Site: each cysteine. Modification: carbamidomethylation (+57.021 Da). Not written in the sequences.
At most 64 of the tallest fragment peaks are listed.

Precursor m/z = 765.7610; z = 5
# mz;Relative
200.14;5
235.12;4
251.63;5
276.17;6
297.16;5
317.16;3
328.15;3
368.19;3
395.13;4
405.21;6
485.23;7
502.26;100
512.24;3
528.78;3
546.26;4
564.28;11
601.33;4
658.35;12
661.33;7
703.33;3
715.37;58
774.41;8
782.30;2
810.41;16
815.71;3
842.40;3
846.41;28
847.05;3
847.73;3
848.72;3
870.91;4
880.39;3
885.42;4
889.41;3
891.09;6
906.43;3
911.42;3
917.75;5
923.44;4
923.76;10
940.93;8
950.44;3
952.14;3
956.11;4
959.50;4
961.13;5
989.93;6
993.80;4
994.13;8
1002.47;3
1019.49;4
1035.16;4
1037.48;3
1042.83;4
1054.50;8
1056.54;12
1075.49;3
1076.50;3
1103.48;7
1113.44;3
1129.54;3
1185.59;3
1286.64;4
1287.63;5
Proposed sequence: NIS[Phospho]AGSLGSLLGHHHGQGAESDPHVTEPLMGGVPETR
Confidence: fair
Close rivals: NISAGSLGS[Phospho]LLGHHHGQGAESDPHVTEPLMGGVPETR (speculative); NISAGS[Phospho]LGSLLGHHHGQGAESDPHVTEPLMGGVPETR (speculative)
From protein: Anion exchange protein 2 (SLC4A2, P04920) | Protein positions: 441-477 | Neutral mass: 3823.769 Da
Explained peaks (first sequence):
200.14 → a2
235.12 → int(PH)
251.63 → y4²⁺
276.17 → y2
297.16 → b3-H3PO4
328.15 → int(TEP)
368.19 → b4-H3PO4
395.13 → b3
405.21 → y3
485.23 → y4-NH3
502.26 → y4
512.24 → b6-H3PO4
528.78 → y10²⁺
564.28 → int(PHVTE)
601.33 → y5
658.35 → y6
661.33 → int(PHVTEP)
715.37 → y7
810.41 → y15²⁺
846.41 → y8
847.05 → b25³⁺
911.42 → y26³⁺
923.76 → b27³⁺
956.11 → b28³⁺
959.50 → y9
993.80 → b29³⁺
994.13 → b29³⁺ M+1
1002.47 → b20²⁺
1037.48 → b30³⁺
1054.50 → b22-H3PO4²⁺
1056.54 → y10
1075.49 → b32³⁺
1076.50 → b11-NH3
1103.48 → b22²⁺
1185.59 → y11
1286.64 → y12
1287.63 → y12 M+1

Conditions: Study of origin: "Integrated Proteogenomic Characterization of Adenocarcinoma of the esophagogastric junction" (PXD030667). The origin of the sample is Homo sapiens. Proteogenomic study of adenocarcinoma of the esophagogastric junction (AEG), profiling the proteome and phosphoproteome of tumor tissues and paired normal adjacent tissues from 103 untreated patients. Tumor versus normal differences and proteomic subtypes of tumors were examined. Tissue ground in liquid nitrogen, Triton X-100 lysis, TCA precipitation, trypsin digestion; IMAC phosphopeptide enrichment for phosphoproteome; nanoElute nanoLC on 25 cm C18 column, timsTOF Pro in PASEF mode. The protein sample was treated with trypsin for digestion.